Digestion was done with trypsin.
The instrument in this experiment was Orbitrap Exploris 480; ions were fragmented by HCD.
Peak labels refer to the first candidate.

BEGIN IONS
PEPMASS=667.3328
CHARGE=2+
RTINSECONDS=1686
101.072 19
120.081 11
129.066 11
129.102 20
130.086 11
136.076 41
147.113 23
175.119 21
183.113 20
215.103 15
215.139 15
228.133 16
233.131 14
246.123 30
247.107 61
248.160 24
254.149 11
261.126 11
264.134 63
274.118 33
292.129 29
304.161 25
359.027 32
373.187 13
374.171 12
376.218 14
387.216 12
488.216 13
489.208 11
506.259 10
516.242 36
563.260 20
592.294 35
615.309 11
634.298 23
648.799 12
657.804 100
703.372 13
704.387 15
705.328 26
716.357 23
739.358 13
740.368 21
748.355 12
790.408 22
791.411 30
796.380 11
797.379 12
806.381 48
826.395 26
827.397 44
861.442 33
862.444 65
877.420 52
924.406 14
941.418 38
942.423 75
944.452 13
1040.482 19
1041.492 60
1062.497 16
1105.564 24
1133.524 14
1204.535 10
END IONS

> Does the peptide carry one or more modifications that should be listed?
The answer is no.

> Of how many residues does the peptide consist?
The peptide has 14 residues.

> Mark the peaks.
175.119 [y1 +R]; 563.260 [y5]; 634.298 [y6 +A]; 705.328 [y7 +A]; 806.381 [y8 +T]; 877.420 [y9 +A]; 1062.497 [y11 +GQ]; 1133.524 [y12 +A]; 489.208 [y4-NH3]; 183.113 [b2-H2O]; 254.149 [b3-H2O]; 101.072 [Imm-Q]

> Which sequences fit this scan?
LSAGQATAAGEAMR
Match confidence: 0.99